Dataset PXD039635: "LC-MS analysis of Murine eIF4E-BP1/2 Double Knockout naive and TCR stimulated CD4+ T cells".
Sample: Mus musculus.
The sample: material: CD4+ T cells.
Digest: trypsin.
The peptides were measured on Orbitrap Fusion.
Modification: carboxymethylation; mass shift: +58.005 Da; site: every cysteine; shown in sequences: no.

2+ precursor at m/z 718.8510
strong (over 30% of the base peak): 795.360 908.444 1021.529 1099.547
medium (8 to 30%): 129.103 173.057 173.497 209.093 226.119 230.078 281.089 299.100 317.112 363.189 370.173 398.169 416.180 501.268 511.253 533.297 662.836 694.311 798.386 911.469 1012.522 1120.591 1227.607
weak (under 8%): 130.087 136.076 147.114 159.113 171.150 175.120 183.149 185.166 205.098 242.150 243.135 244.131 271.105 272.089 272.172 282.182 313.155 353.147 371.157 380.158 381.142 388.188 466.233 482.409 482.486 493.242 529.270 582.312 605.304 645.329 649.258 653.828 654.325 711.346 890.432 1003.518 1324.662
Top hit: GDGSVLLTCGLTDK
Conf.: firm
Alternative assignments: none
Elemental formula: C59H101N15O24S | Share of listed intensity explained: 58% | Bond coverage: 10 of 13 | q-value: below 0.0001 | Precursor neutral mass: 1435.687 Da
Assignments: 129.103 = y1-H2O; 130.087 = y1-NH3; 147.114 = y1; 173.057 = b2; 230.078 = b3; 244.131 = y2-H2O; 299.100 = b4-H2O; 317.112 = b4; 363.189 = y3; 388.188 = a5; 398.169 = b5-H2O; 416.180 = b5; 501.268 = a6; 511.253 = b6-H2O; 529.270 = b6; 533.297 = y5; 694.311 = y6; 795.360 = y7; 890.432 = y8-H2O; 908.444 = y8; 1003.518 = y9-H2O; 1021.529 = y9; 1120.591 = y10
Likely also present: IPQSTLSEFYPR (2+), giving 175.120 = y1; 272.172 = y2; 711.346 = y5; 798.386 = y6; 911.469 = y7; 1012.522 = y8; 1099.547 = y9; 1227.607 = y10; 1324.662 = y11